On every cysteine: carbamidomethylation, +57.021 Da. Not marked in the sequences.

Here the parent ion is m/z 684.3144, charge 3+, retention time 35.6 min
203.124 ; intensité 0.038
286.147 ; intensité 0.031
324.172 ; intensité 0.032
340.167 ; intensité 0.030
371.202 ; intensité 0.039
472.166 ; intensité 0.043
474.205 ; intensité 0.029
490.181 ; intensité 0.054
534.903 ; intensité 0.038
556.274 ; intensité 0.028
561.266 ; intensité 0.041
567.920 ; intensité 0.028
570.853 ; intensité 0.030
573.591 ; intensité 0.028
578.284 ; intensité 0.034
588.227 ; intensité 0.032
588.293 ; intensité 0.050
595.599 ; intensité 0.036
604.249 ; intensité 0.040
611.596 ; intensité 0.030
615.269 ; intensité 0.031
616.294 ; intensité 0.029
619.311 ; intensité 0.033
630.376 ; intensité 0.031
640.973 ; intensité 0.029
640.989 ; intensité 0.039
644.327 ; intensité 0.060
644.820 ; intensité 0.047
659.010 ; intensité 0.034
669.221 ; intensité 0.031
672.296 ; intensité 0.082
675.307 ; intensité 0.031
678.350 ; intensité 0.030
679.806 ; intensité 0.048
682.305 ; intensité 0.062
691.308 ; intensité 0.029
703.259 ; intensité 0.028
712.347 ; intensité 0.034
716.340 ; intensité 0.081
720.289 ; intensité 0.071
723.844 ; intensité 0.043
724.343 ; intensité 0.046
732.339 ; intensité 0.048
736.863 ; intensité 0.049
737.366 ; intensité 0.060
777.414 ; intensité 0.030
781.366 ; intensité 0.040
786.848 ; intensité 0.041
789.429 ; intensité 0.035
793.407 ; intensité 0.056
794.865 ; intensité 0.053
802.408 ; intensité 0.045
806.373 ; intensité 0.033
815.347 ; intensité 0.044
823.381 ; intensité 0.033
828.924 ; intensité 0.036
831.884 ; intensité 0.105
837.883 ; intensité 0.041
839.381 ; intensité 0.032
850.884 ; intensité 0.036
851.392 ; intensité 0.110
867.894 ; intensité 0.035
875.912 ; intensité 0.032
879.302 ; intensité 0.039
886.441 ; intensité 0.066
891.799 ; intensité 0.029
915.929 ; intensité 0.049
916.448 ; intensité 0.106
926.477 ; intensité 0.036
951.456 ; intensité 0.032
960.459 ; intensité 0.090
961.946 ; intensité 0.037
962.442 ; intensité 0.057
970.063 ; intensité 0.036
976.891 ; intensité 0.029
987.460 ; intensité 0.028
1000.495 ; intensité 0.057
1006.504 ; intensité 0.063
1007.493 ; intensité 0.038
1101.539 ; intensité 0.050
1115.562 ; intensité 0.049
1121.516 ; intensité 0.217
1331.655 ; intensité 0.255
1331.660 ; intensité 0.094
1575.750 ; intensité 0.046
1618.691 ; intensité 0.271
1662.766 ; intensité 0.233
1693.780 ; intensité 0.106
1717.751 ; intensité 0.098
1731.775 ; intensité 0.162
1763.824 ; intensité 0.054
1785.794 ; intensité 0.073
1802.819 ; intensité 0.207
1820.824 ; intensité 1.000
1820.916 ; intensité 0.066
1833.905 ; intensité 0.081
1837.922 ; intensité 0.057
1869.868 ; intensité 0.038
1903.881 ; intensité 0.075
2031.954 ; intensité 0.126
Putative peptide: MVGTTDDPIDSLEHHAEIA 99%
Intensity explained: 37% | Cleavages seen: 10 of 18 | Protein: Uronate isomerase (uxaC, Q8XAI7) | Organism: Escherichia coli | Neutral mass: 2049.921 Da | Order taken from the database: P8-I9, S11-L12, E13-A19
Annotated peaks:
1820.824 y17
1662.766 y15
1121.516 y10
1802.819 y17-H2O
851.392 b16-H2O^2
831.884 y15^2
1331.660 y12
960.459 y18^2
720.289 b7
1006.504 y9
1763.824 y16
724.343 y13^2+i
723.844 y13^2
561.266 y10^2
781.366 y14^2
203.124 a2
806.373 y7
951.456 y18-H2O^2

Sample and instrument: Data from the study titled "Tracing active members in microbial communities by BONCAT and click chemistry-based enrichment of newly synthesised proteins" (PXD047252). Species listed for the study: Saccharomyces cerevisiae and Escherichia coli str. K-12 substr. W3110. Sample details: extract: newly synthesised protein eluate (amino acid-blocked streptavidin beads). For digestion, trypsin was used. Measurements were performed with Bruker Daltonics timsTOF series as the instrument.